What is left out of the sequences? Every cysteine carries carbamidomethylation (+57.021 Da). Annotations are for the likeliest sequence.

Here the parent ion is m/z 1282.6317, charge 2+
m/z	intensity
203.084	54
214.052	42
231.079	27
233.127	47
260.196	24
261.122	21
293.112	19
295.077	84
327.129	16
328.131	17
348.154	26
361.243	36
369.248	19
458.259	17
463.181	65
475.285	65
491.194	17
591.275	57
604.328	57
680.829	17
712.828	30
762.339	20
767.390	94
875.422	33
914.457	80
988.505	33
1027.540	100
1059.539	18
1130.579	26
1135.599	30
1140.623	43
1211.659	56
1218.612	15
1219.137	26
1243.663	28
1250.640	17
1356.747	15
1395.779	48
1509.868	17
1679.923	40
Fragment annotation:
260.196,y2
361.243,y3
475.285,y4
604.328,y5
767.390,y6
914.457,y7
1027.540,y8
1140.623,y9
1211.659,y10
1395.779,y12
1679.923,y15
1135.599,y20 2+
295.077,b2
712.828,b13 2+
458.259,y4-NH3
231.079,b2-CH4SO
328.131,b3-CH4SO
491.194,b4-CH4SO
1250.640,parent-CH4SO 2+
233.127,internal PY-CO
261.122,internal PY
293.112,internal YE
348.154,internal PYS
369.248,internal LIAA
463.181,internal PYSD
591.275,internal PYSDK
Peptide call: M(+15.99)M(+15.99)PYSDKGNLIAAILFYENTLK
P(correct): 99%
PTMs: oxidation on M1 and oxidation on M2
Molecular formula: C116H182N26O35S2
Calculated monoisotopic mass: 2563.2702 Da
Error: -8.3 ppm
Backbone bonds with an ion: 12 of 21

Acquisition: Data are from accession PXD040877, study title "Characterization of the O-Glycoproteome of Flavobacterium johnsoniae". The sample analysed here came from Flavobacterium johnsoniae UW101. Sample details: strain: UW101; material: soluble fraction; extract: SDS-PAGE gel bands, trypsin digest. Peptides were produced with trypsin as the protease. Instrument | Orbitrap Fusion Lumos.